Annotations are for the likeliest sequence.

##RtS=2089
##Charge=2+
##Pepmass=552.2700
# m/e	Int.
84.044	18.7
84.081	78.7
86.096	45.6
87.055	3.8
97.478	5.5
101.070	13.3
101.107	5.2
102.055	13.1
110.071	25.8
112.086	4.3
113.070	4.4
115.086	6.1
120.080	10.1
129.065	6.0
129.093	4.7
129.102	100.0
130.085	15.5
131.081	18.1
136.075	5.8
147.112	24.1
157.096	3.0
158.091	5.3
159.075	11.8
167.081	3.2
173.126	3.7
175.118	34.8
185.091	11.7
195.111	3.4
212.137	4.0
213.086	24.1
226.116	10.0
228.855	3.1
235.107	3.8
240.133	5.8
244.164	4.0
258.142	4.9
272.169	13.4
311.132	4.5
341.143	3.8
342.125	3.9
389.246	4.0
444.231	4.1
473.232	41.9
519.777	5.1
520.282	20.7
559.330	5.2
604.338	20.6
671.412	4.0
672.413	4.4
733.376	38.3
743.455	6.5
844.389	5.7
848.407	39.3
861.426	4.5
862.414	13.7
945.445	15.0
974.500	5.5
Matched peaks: 175.118 y1 +R; 389.246 y3 +TL; 604.338 y5 +SQ; 733.376 y6 +E; 848.407 y7 +D; 945.445 y8 +P; 473.232 y8^2; 159.075 b2 +AS; 158.091 y1-NH3; 131.081 a2; 342.125 PDE internal; 84.044 E-H2O immonium; 86.096 L/I immonium; 101.070 Q immonium; 102.055 E immonium; 112.086 R-NH3 immonium
Match: ASPDESQTLR (near certain)
Modifications: none
Chemical formula: C44H74N14O19
Theoretical neutral mass: 1102.5255 Da
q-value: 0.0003
Protein match: Disks large-associated protein 1 (Dlgap1, Q9D415)
Taxon: Mus musculus
Measured neutral mass: 1102.525 Da
Order taken from the database: A1-S2, S6-Q7, T8-L9

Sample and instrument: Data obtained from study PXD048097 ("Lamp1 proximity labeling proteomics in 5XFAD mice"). The sample derives from Mus musculus. The digest was prepared with trypsin. Setup: Q Exactive, HCD.